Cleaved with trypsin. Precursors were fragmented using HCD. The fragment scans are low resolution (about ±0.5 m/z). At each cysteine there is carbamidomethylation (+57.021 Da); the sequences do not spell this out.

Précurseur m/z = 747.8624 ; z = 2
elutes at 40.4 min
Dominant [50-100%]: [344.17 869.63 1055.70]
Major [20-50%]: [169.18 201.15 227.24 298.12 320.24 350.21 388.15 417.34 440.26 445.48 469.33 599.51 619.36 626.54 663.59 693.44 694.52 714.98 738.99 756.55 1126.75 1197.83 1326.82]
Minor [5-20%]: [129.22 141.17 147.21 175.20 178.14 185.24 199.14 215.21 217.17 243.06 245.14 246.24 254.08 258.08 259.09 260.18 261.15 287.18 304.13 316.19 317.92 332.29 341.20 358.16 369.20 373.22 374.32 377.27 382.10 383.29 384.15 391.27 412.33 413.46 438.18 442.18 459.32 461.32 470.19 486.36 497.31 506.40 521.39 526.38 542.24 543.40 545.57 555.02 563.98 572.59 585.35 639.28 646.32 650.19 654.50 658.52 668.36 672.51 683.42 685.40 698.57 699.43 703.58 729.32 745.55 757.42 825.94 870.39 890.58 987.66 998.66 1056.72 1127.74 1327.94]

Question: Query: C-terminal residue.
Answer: R, arginine.

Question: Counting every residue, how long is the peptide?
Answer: The peptide has 14 residues.

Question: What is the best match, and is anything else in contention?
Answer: APEAAGEIHSDLER (near certain, 99%)

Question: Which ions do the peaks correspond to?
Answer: a2 = 141.17 | b2 = 169.18 | y1 = 175.20 | b3 = 298.12 | y2 = 304.13 | b4 = 369.20 | a5 = 412.33 | y3 = 417.34 | b5 = 440.26 | a6 = 469.33 | b6 = 497.31 | y10 2+ = 563.98 | y11 2+ = 599.51 | y5 = 619.36 | b7 = 626.54 | p-H2O 2+ = 738.99 | y6 = 756.55 | y6 M+1 = 757.42 | y7 = 869.63 | y8 = 998.66 | y9 = 1055.70 | y9 M+1 = 1056.72 | y10 = 1126.75 | y10 M+1 = 1127.74 | y11 = 1197.83 | y12 = 1326.82 | y12 M+1 = 1327.94